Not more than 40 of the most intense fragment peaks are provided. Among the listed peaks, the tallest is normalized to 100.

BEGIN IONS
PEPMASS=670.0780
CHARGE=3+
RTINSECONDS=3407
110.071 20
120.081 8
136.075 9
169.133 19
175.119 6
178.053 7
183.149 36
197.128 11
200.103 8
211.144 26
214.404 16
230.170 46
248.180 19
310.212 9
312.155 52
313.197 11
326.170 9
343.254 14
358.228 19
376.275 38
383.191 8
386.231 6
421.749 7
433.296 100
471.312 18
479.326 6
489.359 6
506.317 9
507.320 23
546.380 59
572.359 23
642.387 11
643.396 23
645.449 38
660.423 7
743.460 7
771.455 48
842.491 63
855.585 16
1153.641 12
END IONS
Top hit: [TMT6plex]-QLTAQAPVDPIVLGK[TMT6plex]
Conf.: secure
Formula: C86[13C]8H160N20[15N]2O25; Error: -0.6 ppm; Bonds covered: 11 of 14
Marked peaks:
  433.296 y2
  842.491 b6
  546.380 y3
  312.155 internal PVD
  771.455 b5
  230.170 whole tag
  645.449 y4
  376.275 y1
  183.149 internal PI-CO
  211.144 internal PI
  643.396 b4
  572.359 b3
  358.228 b1
  169.133 internal PV-CO
  471.312 b2
  855.585 y6
  1153.641 b9
  197.128 internal PV
  326.170 internal DPI
  310.212 internal PIV
  200.103 internal AQ
  383.191 internal APVD
  743.460 a5

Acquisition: Digestion of the proteins employed trypsin.